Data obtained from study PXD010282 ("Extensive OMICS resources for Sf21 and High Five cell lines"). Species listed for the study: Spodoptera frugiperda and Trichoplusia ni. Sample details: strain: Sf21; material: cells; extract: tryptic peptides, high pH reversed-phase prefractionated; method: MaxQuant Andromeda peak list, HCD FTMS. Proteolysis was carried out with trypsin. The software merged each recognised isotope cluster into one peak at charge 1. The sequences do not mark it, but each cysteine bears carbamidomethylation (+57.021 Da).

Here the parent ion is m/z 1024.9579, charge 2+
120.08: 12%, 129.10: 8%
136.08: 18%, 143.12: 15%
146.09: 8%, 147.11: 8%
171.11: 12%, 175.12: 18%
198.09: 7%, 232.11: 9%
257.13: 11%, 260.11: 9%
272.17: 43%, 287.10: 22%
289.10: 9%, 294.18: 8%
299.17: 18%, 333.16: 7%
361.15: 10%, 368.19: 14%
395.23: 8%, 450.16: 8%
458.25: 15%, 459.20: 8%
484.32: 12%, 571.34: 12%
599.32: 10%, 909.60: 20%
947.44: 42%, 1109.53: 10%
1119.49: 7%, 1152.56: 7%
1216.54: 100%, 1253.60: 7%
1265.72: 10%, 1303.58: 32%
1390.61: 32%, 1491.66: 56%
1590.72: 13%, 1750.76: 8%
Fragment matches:
- 143.12: a2
- 171.11: b2
- 175.12: y1
- 232.11: internal-CV-CO
- 260.11: internal-CV
- 272.17: y2
- 289.10: internal-QC
- 299.17: b3
- 361.15: internal-CVT
- 458.25: y3
- 459.20: b4
- 571.34: y4
- 947.44: y7
- 1119.49: y9
- 1216.54: y10
- 1303.58: y11
- 1390.61: y12
- 1491.66: y13
- 1590.72: y14
- 1750.76: y15
Peptide matches: {"GLQCVTSSPGDSCELWPR": "secure, 99%"}
PTMs: only the fixed ones | Formula: C85H133N25O30S2 | Calculated monoisotopic mass: 2047.9092 Da | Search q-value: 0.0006 | Source protein: Probable aminopeptidase NPEPL1 isoform X1 (LOC118277556, A0A9R0DR62) | Organism: Spodoptera frugiperda